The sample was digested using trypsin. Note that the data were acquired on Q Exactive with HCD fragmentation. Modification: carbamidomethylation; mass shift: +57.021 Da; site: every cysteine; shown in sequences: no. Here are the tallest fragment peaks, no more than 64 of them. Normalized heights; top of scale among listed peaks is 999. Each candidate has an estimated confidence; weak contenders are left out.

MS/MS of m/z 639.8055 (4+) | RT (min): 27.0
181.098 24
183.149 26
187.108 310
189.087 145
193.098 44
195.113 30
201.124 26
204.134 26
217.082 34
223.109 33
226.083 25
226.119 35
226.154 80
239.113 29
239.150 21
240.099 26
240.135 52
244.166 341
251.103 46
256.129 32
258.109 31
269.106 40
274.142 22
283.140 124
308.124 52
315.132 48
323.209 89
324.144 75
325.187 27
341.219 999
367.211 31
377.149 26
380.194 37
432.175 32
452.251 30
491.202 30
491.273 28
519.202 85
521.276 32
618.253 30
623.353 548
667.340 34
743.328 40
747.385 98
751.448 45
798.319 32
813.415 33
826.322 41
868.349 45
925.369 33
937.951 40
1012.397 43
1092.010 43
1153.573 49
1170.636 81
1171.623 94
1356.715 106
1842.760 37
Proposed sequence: SVSTSGYSYMHWYQQKPGQPPK
Conf.: 90%
Modified residues: none | Formula: C116H166N30O34S | Monoisotopic mass: 2555.1903 Da | Share of listed intensity explained: 76% | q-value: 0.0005 | Observed mass: 2555.193 Da
Fragment matches:
mz,ion
244.166,y2 +PK
341.219,y3 +P
623.353,y6 +PGQ
751.448,y7 +K
1170.636,y10 +YQQ
1356.715,y11 +W
747.385,y12++ +H
937.951,y15++ +SYM
187.108,b2 +SV
274.142,b3 +S
226.154,y2-H2O
323.209,y3-H2O
452.251,y4-NH3
256.129,b3-H2O
189.087,int(ST)
195.113,int(PP)
223.109,int(YS-CO)
226.119,int(QP)
251.103,int(YS)
269.106,int(MH)
283.140,int(PGQ)
308.124,int(SGY)
324.144,int(HW)
380.194,int(PGQP)
519.202,int(SYMH)
618.253,int(YMHW)